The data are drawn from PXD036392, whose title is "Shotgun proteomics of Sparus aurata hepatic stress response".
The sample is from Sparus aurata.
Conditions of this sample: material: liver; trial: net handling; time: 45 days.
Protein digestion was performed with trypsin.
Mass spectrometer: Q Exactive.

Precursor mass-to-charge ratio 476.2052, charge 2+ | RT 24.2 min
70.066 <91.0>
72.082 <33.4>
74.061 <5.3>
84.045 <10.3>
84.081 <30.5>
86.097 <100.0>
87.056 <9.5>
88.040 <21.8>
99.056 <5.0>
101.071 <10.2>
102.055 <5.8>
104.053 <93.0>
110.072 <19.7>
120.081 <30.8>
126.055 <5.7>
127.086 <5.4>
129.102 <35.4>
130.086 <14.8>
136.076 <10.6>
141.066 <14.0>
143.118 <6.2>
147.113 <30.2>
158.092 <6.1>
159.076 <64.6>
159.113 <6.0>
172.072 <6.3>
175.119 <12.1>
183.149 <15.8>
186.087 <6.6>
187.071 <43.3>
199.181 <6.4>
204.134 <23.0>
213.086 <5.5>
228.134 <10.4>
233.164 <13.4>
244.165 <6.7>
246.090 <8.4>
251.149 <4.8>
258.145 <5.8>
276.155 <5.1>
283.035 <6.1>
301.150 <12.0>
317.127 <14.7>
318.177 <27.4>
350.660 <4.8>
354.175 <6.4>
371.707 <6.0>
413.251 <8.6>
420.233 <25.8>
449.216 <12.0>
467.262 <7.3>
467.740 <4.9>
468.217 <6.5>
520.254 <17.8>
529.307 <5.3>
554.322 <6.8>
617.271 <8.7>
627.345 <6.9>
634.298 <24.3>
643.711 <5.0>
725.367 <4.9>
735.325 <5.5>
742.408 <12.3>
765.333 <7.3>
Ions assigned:
84.081,Imm-K-NH3
87.056,Imm-N
88.040,a1
104.053,Imm-M
129.102,y1-H2O
130.086,y1-NH3
147.113,y1
159.076,a2
187.071,b2
204.134,y2
301.150,y3-NH3
317.127,int(AMN)
318.177,y3
449.216,y4
520.254,y5
617.271,y6-NH3
634.298,y6
765.333,y7
Proposed sequence: DAMNAMNGK
Probability: 0.99
Modifications: none
Formula: C36H62N12O14S2
Precursor error: +0.9 ppm
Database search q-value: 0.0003
Source protein: Cold inducible RNA binding protein a (cirbpa, A0A671WTP3)
Taxon: Sparus aurata
Measured neutral mass: 950.396 Da
Stretches of unproven order: D1-A2